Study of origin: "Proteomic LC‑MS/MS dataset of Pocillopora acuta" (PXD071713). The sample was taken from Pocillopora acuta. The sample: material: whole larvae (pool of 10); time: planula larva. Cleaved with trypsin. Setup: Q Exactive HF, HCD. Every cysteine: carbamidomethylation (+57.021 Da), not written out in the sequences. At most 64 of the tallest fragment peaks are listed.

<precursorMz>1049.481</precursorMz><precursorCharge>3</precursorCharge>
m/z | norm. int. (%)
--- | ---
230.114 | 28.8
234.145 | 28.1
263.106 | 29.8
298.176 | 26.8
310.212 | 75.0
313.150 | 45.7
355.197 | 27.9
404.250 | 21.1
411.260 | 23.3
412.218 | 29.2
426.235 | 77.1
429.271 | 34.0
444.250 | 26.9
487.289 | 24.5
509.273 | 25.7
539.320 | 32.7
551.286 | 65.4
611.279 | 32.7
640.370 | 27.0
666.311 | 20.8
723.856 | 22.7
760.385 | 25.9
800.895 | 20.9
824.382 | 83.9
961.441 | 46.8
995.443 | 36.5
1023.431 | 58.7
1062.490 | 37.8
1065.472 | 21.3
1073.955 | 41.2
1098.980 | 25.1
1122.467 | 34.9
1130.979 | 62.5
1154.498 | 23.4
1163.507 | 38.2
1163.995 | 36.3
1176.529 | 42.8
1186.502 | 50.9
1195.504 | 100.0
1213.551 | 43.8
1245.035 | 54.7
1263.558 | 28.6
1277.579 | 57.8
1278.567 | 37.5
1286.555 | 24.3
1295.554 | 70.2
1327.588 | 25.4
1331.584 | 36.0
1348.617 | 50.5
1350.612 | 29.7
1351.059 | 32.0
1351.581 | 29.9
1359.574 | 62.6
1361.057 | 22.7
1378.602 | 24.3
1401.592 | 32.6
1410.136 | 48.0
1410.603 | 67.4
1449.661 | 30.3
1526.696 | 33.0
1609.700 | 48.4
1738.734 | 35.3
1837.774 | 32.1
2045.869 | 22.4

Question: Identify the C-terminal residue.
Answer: Lysine (K).

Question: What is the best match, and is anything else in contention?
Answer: LTITGATVENTGSYECTATNTHGTDM(+15.99)GLSK
ID confidence: confident

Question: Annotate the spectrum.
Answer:
y22++	1195.504
y8	824.382
b3-H2O	310.212
y24++	1295.554
y5	551.286
y26++	1359.574
y21++	1130.979
y19++	1023.431
y12	1277.579
y23++	1245.035
y22-H2O++	1186.502
y13	1348.617
y15	1609.700
y9	961.441
y11	1176.529
y20++	1073.955
y10	1062.490
y13-NH3	1331.584
y16	1738.734
y21-NH3++	1122.467
b4	429.271
b6-H2O	539.320
y27-NH3++	1401.592
y26-NH3++	1351.059
y14	1449.661
int TGA	230.114
y24-CH4SO++	1263.558
y2	234.145
b7-H2O	640.370
y8-CH4SO	760.385
y26-CH4SO++	1327.588
y21-CH4SO++	1098.980
y5-CH4SO	487.289
y24-H2O++	1286.555
b4-H2O	411.260
y19	2045.869
y4	404.250
y6	666.311

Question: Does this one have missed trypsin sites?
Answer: No missed cleavages.